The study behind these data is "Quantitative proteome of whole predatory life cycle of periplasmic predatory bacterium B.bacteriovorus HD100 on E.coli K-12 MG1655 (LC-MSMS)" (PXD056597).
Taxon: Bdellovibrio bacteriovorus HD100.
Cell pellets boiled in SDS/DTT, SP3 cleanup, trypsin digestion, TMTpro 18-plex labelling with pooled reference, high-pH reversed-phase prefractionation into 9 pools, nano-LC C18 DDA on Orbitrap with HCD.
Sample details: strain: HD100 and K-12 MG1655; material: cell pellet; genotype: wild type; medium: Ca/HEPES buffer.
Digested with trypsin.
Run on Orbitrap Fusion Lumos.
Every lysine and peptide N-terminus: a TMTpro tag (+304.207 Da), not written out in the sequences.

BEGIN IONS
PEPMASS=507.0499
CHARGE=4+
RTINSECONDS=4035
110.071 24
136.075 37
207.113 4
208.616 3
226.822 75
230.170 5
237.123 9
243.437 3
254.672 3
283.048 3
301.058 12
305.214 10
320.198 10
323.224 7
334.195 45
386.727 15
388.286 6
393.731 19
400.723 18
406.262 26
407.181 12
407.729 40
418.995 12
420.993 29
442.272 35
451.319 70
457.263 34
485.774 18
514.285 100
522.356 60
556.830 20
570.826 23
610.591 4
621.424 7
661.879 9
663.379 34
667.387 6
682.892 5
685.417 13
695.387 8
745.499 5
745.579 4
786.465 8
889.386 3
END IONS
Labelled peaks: y1 +K 451.319; y2 +A 522.356; y3 +Y 685.417; y4 +T 786.465; y8^2+ 556.830; b1 +H 442.272; b3 +PQ 667.387; b3^2+ 334.195; b4^2+ +F 407.729; b5^2+ +V 457.263; b6^2+ +G 485.774; b7^2+ +G 514.285; b8^2+ +L 570.826; b10-H2O^2+ 661.879; H immonium 110.071; Y immonium 136.075; tag ion 305.214
Peptide: HPQFVGGLVTYAK 0.99
Modified residues: only the fixed ones
Molecular formula: C83[13C]14H151N19[15N]4O23
Error: +0.0 ppm
Explained intensity: 62%
Bonds covered: 11 of 12
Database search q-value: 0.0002
Species: Bdellovibrio bacteriovorus
Stretches of unproven order: P2-Q3